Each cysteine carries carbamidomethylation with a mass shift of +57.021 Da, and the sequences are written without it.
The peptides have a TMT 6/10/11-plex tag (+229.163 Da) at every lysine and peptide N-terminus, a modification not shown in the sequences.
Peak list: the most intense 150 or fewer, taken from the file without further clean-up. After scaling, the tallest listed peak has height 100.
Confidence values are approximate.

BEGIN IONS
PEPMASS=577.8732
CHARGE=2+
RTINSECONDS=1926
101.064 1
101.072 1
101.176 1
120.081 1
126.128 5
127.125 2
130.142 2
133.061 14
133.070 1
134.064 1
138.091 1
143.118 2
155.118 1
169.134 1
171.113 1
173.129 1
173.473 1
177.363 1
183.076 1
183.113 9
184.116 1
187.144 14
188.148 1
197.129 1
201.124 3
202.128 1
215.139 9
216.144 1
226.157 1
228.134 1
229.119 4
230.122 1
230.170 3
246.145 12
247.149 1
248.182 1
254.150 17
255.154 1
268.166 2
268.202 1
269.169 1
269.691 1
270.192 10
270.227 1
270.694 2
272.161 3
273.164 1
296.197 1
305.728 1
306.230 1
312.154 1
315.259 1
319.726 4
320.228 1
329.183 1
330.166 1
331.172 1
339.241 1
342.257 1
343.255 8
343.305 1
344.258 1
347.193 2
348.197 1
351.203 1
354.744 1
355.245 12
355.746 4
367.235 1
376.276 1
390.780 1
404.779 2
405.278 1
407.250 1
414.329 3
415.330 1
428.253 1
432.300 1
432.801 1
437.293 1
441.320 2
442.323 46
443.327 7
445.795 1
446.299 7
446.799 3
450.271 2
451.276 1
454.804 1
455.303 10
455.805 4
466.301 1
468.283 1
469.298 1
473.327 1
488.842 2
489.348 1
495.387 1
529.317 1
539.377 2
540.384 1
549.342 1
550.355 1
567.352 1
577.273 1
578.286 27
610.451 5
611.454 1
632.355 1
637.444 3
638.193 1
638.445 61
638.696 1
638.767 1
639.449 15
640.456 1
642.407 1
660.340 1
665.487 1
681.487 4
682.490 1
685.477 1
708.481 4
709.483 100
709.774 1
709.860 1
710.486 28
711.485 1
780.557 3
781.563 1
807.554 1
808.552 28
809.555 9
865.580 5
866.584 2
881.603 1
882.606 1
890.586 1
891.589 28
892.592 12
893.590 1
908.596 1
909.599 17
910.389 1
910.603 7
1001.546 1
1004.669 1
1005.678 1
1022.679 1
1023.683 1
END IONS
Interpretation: LVPVAVTLN [secure, 99%]
Modifications: only the fixed ones | Formula: C51[13C]4H96N11[15N]O14 | Theoretical neutral mass: 1153.7273 Da | Error: +3.9 ppm | Bond coverage: 8 of 8 | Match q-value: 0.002 | Measured neutral mass: 1153.732 Da | Cleavage: one end was not made by the enzyme | Order taken from the database: none
Fragment matches:
reporter	126.128
reporter	127.125
reporter	130.142
y1	133.061
y1 13C	134.064
int VA-CO	143.118
int VP-CO	169.134
int VA	171.113
int VT-CO	173.129
int VT-H2O	183.113
int VT-H2O 13C	184.116
int TL-CO	187.144
int TL-CO 13C	188.148
int VP	197.129
int VT	201.124
int VT 13C	202.128
int TL	215.139
int TL 13C	216.144
y2-H2O	228.134
y2-NH3	229.119
y2-NH3 13C	230.122
cleaved tag	230.170
y2	246.145
y2 13C	247.149
int AVT-H2O	254.150
int AVT-H2O 13C	255.154
int PVA	268.166
int PVA 13C	269.169
int AVT	272.161
int AVT 13C	273.164
int VPV	296.197
a1	315.259
y3-H2O	329.183
y3-NH3	330.166
y3-NH3 13C	331.172
b1	343.255
b1 13C	344.258
y3	347.193
y3 13C	348.197
int VPVA	367.235
a2	414.329
a2 13C	415.330
y4-H2O	428.253
b2	442.323
b2 13C	443.327
int PVAVT	468.283
b3	539.377
b3 13C	540.384
a4	610.451
a4 13C	611.454
b4	638.445
b4 13C	639.449
b4 13C2	640.456
a5	681.487
a5 13C	682.490
b5	709.483
b5 13C	710.486
b5 13C2	711.485
a6	780.557
a6 13C	781.563
b6	808.552
b6 13C	809.555
a7	881.603
a7 13C	882.606
b7-H2O	891.589
b7-H2O 13C	892.592
b7-H2O 13C2	893.590
b7	909.599
b7 13C	910.603
b8-H2O	1004.669
b8-H2O 13C	1005.678
b8	1022.679
b8 13C	1023.683

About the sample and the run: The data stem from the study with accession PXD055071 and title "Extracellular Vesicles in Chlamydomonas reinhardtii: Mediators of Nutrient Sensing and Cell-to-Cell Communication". The origin of the sample is Chlamydomonas reinhardtii. Sample conditions: material: extracellular vesicles from culture medium. Proteolysis was carried out with trypsin. Fragment spectra were generated by HCD and measured on Orbitrap Fusion.